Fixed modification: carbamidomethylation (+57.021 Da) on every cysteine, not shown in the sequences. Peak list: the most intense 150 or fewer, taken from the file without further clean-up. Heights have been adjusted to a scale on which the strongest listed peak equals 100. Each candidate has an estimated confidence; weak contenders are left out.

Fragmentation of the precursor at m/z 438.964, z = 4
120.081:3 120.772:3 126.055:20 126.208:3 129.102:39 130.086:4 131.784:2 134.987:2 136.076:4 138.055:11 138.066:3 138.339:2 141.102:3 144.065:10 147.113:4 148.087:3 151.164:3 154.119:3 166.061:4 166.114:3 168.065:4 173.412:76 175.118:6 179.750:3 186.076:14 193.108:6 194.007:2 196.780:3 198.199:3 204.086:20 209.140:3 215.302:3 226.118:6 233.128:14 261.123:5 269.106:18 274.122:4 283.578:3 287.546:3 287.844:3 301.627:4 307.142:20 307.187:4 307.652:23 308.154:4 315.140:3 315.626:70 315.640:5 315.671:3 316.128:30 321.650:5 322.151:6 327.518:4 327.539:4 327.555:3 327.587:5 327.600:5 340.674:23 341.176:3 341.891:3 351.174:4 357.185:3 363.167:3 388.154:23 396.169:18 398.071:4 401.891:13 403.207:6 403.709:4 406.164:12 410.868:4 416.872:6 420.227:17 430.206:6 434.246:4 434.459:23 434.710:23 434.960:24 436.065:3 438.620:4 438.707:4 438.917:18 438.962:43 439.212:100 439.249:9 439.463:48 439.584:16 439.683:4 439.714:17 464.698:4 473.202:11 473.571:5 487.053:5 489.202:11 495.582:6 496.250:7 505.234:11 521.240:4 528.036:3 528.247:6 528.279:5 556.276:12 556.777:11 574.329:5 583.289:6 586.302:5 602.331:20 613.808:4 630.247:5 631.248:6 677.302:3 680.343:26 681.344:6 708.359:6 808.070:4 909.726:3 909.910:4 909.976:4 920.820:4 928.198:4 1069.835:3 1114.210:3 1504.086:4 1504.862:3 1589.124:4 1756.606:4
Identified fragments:
  438.962 prec(4+)
  129.102 y1-H2O
  680.343 y5
  434.960 prec-NH3(4+)+i
  434.459 prec-H2O(4+)
  388.154 b3-H2O
  340.674 y5(2+)
  434.710 prec-NH3(4+)
  307.142 y2
  269.106 b2
  420.227 y3
  556.276 y9(2+)
  406.164 b3
  556.777 y9(2+)+i
  473.202 b8(2+)
  505.234 b4
  416.872 y10(3+)
  528.247 b9-H2O(2+)
  681.344 y5+i
  583.289 y4
  495.582 y12(3+)
  321.650 b5(2+)
  130.086 y1-NH3
  136.076 imm(Y)
  147.113 y1
  363.167 b6-H2O(2+)
  341.176 y5(2+)+i
Possible peptides:
1) HMHVHTSDKPYLCK (confidence 0.50)
2) HMHVHTSDKPYICK (confidence 0.50)
Leucine and isoleucine cannot be told apart here.
Measured neutral mass: 1751.827 Da

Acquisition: Sample origin: Homo sapiens. Sample details: material: cells; extract: tryptic digest, VVA lectin enrichment (Tn glycopeptides). The digesting enzyme was trypsin. Run on Orbitrap Fusion, fragmented with HCD.